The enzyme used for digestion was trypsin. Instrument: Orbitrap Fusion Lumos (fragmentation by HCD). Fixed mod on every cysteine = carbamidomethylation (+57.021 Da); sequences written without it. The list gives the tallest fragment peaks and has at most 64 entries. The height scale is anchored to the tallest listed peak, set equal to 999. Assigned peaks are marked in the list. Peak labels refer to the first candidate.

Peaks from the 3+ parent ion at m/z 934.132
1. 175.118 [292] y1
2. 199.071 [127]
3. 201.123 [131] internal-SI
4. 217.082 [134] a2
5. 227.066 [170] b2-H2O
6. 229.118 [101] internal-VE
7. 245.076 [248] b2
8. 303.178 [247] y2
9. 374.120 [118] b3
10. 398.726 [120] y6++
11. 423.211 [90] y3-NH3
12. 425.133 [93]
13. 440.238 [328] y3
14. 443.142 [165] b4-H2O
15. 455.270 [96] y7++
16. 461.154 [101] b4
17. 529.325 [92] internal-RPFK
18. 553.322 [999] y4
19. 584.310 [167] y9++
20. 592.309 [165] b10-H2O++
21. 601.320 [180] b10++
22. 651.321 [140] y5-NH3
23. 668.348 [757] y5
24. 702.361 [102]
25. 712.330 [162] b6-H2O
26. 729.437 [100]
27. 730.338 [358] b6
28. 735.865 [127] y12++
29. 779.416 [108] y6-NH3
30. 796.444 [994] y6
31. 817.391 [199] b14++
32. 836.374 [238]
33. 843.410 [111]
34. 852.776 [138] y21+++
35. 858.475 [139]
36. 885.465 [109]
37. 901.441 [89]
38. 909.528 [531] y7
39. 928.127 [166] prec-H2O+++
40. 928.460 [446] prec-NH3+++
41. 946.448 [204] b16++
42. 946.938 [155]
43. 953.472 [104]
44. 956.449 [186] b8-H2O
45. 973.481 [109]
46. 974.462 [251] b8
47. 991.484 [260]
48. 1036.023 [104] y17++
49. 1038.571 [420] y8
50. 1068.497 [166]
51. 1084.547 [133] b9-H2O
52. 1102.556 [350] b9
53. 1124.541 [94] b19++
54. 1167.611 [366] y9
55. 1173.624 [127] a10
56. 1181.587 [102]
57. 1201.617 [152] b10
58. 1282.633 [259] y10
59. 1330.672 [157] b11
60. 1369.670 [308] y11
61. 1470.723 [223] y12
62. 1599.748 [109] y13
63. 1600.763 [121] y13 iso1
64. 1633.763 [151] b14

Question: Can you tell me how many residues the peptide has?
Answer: 23 residues in total.

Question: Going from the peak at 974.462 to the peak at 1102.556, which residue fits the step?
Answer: Gap of 128.094 observed, consistent with residue mass 128.095 for lysine (K).

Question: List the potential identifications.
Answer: EDESIRPFKVETSDEEIKDLHQR, 99%